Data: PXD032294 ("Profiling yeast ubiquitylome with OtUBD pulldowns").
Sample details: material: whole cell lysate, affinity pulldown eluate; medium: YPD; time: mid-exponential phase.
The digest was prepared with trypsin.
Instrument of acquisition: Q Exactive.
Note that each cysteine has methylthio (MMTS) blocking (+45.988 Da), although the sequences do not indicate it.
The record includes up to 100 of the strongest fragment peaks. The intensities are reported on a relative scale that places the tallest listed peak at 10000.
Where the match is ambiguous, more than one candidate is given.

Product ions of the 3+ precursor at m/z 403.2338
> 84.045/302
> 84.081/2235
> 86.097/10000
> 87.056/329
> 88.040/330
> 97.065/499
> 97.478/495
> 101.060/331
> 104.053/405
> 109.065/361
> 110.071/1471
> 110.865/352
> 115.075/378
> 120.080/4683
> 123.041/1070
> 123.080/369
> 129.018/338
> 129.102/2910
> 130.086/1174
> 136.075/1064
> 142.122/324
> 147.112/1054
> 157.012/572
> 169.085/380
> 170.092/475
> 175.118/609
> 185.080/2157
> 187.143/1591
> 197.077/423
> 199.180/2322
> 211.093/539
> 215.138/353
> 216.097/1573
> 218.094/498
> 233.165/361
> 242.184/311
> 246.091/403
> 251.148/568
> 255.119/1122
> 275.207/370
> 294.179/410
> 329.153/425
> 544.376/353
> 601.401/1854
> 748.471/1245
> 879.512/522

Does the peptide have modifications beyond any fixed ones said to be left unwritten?
No reportable modification.

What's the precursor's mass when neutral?
1206.680 Da, i.e. (m/z − 1.00728) × 3.

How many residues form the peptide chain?
It contains 11 residues.

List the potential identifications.
LTNMFGGVLKK - 99%

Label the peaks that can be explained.
84.081 (immonium K-NH3), 86.097 (immonium L/I), 87.056 (immonium N), 104.053 (immonium M), 120.080 (immonium F), 129.102 (y(1)-H2O), 130.086 (y(1)-NH3), 147.112 (y(1)), 187.143 (a(2)), 215.138 (b(2)), 216.097 (int TN), 218.094 (int NM-CO), 242.184 (int LK), 246.091 (int NM), 275.207 (y(2)), 544.376 (y(5)), 601.401 (y(6)), 748.471 (y(7)), 879.512 (y(8))

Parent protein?
tRNA (guanosine(18)-2'-O)-methyltransferase (TRM3, Q07527), residues 1192 to 1202.

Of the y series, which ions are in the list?
y1, y2, y5, y6, y7 and y8.